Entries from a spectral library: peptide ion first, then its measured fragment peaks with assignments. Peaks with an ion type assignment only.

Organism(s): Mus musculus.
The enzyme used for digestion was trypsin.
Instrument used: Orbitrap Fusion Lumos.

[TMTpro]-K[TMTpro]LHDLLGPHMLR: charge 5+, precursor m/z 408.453
104.054;3 [M immonium]
110.072;100 [H immonium]
112.087;2 [R-NH3 immonium]
158.093;2 [y1-NH3]
175.119;21 [y1]
201.125;15 [internal DL-CO]
207.125;2 [internal PH-CO]
217.138;6 [internal ML-CO]
229.120;6 [internal DL]
235.119;5 [internal PH]
245.134;2 [internal ML]
253.095;6 [internal HD]
269.108;4 [internal HM]
271.178;3 [y2-NH3]
278.656;7 [y4^2]
288.203;9 [y2]
305.217;12 [tag ion]
327.183;7 [y5^2]
329.892;8 [b3^3]
355.693;10 [y6^2]
366.181;4 [internal LHD]
368.235;50 [b4^3]
369.264;38 [b1^2]
405.932;5 [b5^3]
412.232;4 [y7^2]
419.245;26 [y3]
425.806;34 [b2^2]
494.334;3 [b3^2]
539.272;2 [y4-NH3]
551.850;17 [b4^2]
556.305;17 [y4]
653.352;9 [y5]
710.379;25 [y6]
823.459;10 [y7]
936.541;4 [y8]
1051.576;4 [y9]
Certainty: 0.99

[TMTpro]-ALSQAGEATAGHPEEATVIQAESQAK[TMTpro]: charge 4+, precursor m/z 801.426
101.071;18 [Q immonium]
102.056;10 [E immonium]
110.072;21 [H immonium]
155.082;8 [internal AT-H2O]
172.110;6 [internal QA-CO]
173.093;5 [internal AT]
183.078;9 [internal EA-H2O]
187.073;5 [internal GE]
198.088;5 [internal SQ-H2O]
200.105;8 [internal QA]
201.087;5 [internal EA]
216.099;9 [internal SQ]
227.104;6 [internal PE]
242.152;13 [internal IQ]
258.110;5 [internal AGE]
305.215;9 [tag ion]
329.147;6 [internal QAE]
356.147;4 [internal PEE]
376.253;12 [b1]
427.184;7 [internal PEEA]
451.323;81 [y1]
489.340;15 [b2]
522.359;84 [y2]
528.234;3 [internal PEEAT]
576.366;7 [b3]
627.303;6 [internal PEEATV]
633.400;16 [y3-NH3]
650.416;21 [y3]
699.868;34 [b12^2]
704.436;16 [b4]
737.453;37 [y4]
775.470;14 [b5]
812.921;17 [b14^2]
832.490;7 [b6]
866.491;14 [y5]
877.441;32 [b15^2]
903.952;4 [b16-H2O^2]
912.957;35 [b16^2]
937.527;10 [y6]
954.479;100 [b17-H2O^2]
961.535;12 [b7]
963.485;47 [b17^2]
991.021;6 [y16-H2O^2]
991.507;5 [y16-NH3^2]
1004.014;34 [b18-H2O^2]
1013.022;31 [b18^2]
1032.559;8 [b8]
1069.560;13 [b19^2]
1133.612;8 [b9]
1204.641;7 [b10]
1243.655;4 [b11-H2O]
1261.673;19 [b11]
1398.724;20 [b12]
Certainty: 0.99

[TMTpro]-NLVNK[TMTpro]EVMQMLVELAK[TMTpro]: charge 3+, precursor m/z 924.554
229.119;7 [internal EV]
260.107;10 [internal MQ]
305.215;38 [tag ion]
419.260;46 [b1]
451.322;100 [y1]
504.349;10 [a2]
522.360;65 [y2]
532.344;39 [b2]
589.379;10 [b5^2]
609.372;8 [y8-H2O^2]
631.415;40 [b3]
635.445;52 [y3]
653.904;73 [b6^2]
676.397;7 [internal NK[TMTpro]E]
694.931;6 [b7-NH3^2]
703.440;62 [b7^2]
745.459;19 [b4]
746.472;21 [y4-H2O]
764.489;53 [y4]
768.961;42 [b8^2]
775.464;10 [internal VNK[TMTpro]E]
824.476;7 [b9-NH3^2]
832.990;85 [b9^2]
863.557;44 [y5]
889.992;6 [b10-NH3^2]
898.517;37 [b10^2]
946.529;6 [b11-NH3^2]
955.047;20 [b11^2]
976.640;17 [y6]
1004.589;6 [b12^2]
1005.097;10 [y12-H2O^2]
1005.579;5 [y12-NH3^2]
1107.680;11 [y7]
1152.658;17 [b15-NH3^2]
1306.797;9 [b6]
1366.775;6 [y9]
Certainty: 0.99